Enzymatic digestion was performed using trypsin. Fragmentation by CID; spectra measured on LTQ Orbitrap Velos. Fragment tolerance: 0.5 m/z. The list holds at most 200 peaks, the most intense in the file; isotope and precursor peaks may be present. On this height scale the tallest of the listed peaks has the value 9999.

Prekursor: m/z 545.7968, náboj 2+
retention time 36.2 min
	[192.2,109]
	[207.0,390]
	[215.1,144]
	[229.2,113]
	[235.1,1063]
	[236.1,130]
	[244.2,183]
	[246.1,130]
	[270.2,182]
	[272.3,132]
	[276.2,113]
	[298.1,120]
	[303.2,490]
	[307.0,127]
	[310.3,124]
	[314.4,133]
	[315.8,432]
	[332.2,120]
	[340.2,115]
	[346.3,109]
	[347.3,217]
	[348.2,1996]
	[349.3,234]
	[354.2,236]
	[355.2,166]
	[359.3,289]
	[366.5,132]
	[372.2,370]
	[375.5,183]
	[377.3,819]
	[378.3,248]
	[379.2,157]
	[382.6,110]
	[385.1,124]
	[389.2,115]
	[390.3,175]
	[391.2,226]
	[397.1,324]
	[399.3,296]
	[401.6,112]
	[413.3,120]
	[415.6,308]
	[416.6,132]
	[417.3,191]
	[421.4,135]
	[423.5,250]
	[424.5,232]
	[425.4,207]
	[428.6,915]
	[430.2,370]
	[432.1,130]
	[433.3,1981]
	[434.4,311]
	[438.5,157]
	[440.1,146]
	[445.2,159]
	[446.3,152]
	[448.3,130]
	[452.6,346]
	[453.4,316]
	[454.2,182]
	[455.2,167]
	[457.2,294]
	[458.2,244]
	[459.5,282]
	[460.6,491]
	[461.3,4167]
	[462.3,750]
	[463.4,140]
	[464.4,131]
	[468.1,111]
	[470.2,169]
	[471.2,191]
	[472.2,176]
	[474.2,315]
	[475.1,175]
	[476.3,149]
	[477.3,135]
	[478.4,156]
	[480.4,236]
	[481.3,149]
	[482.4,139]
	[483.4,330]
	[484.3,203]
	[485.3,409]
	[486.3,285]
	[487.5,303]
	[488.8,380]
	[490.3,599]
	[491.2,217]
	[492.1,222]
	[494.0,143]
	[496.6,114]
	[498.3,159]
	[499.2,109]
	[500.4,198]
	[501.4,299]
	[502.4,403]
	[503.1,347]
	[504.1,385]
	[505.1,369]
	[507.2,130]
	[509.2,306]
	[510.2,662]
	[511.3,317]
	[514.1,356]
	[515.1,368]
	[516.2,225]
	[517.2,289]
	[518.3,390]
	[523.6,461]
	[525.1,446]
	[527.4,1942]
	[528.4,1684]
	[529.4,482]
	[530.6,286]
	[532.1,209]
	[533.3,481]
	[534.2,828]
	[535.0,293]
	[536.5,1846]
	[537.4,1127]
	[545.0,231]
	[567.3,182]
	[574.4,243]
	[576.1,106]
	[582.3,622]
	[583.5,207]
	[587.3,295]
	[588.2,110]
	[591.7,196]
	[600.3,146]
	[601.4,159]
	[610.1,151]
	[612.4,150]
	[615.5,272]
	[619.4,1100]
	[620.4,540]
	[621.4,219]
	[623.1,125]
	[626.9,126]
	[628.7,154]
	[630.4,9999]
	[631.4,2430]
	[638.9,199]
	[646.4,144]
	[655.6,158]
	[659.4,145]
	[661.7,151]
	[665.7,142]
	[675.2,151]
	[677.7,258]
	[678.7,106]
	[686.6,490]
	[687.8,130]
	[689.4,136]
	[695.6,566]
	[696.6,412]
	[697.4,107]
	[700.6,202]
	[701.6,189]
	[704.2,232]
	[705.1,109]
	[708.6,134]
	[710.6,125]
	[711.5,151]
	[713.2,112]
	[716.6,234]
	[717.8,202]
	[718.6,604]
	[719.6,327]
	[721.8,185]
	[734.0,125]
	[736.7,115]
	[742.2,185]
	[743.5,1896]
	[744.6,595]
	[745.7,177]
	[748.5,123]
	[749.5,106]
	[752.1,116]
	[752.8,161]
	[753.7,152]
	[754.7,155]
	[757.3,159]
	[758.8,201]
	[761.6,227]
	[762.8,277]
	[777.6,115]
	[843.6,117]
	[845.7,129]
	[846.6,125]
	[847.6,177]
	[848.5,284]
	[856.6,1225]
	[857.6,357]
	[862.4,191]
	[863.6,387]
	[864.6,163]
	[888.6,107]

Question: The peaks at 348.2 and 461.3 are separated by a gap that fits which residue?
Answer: Gap 113.1: leucine or isoleucine (L/I), residue mass 113.1.

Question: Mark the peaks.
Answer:
m/z 533.3: y(5)
m/z 630.4: y(6) +P
m/z 743.5: y(7) +I
m/z 856.6: y(8) +I
m/z 428.6: y(8)++
m/z 235.1: b(2) +YA
m/z 348.2: b(3) +I
m/z 461.3: b(4) +I
m/z 433.3: a(4)
m/z 462.3: b(4) iso1
m/z 631.4: y(6) iso1
m/z 744.6: y(7) iso1
m/z 857.6: y(8) iso1

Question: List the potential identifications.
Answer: YAIIPGTAER
P(correct): 98%

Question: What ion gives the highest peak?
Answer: The signal at m/z 630.4 corresponds to y(6), namely the last 6 residues (PGTAER), charge 1+.